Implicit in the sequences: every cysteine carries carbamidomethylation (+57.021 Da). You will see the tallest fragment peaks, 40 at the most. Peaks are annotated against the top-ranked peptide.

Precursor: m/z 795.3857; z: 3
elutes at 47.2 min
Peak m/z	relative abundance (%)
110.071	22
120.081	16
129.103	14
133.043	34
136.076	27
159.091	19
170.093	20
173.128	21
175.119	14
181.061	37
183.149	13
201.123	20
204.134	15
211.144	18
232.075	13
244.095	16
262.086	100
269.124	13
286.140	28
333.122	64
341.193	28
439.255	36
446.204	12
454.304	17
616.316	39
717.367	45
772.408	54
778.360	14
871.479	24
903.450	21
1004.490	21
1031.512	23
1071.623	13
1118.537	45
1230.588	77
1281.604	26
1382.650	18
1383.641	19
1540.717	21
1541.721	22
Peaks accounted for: 204.134 is y_2 +GK, 341.193 is y_3 +H, 772.408 is y_7, 871.479 is y_8 +V, 1031.512 is y_9 +C, 1118.537 is y_10 +S, 1281.604 is y_11 +Y, 1382.650 is y_12 +T, 1540.717 is y_14 +GT, 262.086 is b_2 +NM[Oxidation], 333.122 is b_3 +A, 446.204 is b_4 +I, 616.316 is b_6 +GI, 129.103 is y_1-H2O, 269.124 is b_3-CH4SO, 286.140 is int GID, 110.071 is imm. H, 120.081 is imm. F, 133.043 is imm. C(cam), 136.076 is imm. Y, 1541.721 is y_14 M+1
Possible identities:
1. NM[Oxidation]AIGIDLGTTYSCVGVFQHGK (prob. 99%)
Monoisotopic mass: 2383.1301 Da | Share of listed intensity explained: 59% | Bonds covered: 13 of 21 | Stretches of unproven order: N1-M2, G5-I6, D7-L8, G9-T10, G16-Q19, G21-K22

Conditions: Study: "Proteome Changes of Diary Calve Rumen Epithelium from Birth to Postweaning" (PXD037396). The specimen is from Bos taurus. Experimental condition: strain: Holstein; material: rumen epithelium. Digest: trypsin. MS instrument: Q Exactive HF | fragmentation: HCD.